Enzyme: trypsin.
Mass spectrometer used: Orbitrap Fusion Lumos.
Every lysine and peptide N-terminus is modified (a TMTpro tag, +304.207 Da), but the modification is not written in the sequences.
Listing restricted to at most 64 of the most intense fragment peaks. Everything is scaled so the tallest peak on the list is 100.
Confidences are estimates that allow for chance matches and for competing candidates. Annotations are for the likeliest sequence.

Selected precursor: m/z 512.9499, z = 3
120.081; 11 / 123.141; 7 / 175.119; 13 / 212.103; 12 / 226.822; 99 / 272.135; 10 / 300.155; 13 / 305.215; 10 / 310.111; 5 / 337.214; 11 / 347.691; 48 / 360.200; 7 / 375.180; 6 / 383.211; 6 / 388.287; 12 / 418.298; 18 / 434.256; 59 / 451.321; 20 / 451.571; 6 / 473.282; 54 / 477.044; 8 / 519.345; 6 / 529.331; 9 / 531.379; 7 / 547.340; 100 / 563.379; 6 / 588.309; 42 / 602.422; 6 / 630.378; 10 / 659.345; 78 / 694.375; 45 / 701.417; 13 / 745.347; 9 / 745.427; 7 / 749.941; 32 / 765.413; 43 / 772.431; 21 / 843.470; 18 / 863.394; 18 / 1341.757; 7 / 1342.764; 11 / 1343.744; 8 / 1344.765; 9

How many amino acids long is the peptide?
The peptide has 11 residues.

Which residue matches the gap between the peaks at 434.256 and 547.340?
The residue mass of leucine or isoleucine (L/I) is 113.084, which matches the gap of 113.084.

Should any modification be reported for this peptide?
Yes: oxidation on M3.

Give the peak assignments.
175.119 y1
360.200 y3
473.282 y4
588.309 y5
659.345 y6
772.431 y7
843.470 y8
434.256 b1
547.340 b2
694.375 b3
765.413 b4
272.135 y2-NH3
529.331 b2-H2O
630.378 b3-CH4SO
701.417 b4-CH4SO
519.345 a2
300.155 internal-LAD
305.215 whole tag

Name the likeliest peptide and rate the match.
EIM(+15.99)ALADLANR
Confidence: 99%

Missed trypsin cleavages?
None.

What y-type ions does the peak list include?
y1, y3, y4, y5, y6, y7 and y8.